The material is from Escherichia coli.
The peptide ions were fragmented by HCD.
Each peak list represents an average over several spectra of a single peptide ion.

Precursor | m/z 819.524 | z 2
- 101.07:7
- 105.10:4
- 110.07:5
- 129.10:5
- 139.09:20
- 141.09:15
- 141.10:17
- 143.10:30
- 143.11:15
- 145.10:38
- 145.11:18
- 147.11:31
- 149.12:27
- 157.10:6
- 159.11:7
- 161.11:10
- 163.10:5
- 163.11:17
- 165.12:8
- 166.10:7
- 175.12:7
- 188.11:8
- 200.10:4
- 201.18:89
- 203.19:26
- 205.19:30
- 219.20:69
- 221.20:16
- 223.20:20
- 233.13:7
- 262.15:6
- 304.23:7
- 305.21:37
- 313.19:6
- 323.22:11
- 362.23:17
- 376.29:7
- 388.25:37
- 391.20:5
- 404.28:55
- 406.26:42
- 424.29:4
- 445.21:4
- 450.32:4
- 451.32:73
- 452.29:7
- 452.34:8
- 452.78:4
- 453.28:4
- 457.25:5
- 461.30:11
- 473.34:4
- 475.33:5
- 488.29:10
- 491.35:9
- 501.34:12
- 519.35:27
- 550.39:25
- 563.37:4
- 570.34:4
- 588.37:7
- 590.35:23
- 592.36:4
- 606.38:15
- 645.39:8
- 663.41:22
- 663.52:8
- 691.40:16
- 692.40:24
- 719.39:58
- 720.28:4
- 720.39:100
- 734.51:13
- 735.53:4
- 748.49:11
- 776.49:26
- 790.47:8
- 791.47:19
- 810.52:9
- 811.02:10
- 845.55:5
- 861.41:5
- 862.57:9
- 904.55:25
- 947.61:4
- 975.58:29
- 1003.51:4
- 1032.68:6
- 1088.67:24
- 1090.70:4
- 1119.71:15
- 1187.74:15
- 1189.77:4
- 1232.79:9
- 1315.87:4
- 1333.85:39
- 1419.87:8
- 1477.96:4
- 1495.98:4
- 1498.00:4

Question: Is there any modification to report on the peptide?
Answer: Yes. Present: an iTRAQ 8-plex tag on the N-terminus and an iTRAQ 8-plex tag on K10.

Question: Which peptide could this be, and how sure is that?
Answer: [iTRAQ8plex]-TISGIQALVK[iTRAQ8plex] [very strong]

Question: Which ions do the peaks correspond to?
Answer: 451.32 y1 +K[iTRAQ8plex]; 550.39 y2 +V; 734.51 y4 +AL; 862.57 y5 +Q; 1032.68 y7 +GI; 1119.71 y8 +S; 1232.79 y9 +I; 406.26 b1 +[iTRAQ8plex]-T; 519.35 b2 +I; 606.38 b3 +S; 776.49 b5 +GI; 904.55 b6 +Q; 975.58 b7 +A; 1088.67 b8 +L; 1187.74 b9 +V; 845.55 y5-NH3; 501.34 b2-H2O; 588.37 b3-H2O; 645.39 b4-H2O; 491.35 a2; 748.49 a5; 810.52 precursor-H2O++; 811.02 precursor-NH3++; 313.19 int. IQA; 101.07 immonium Q; 305.21 whole tag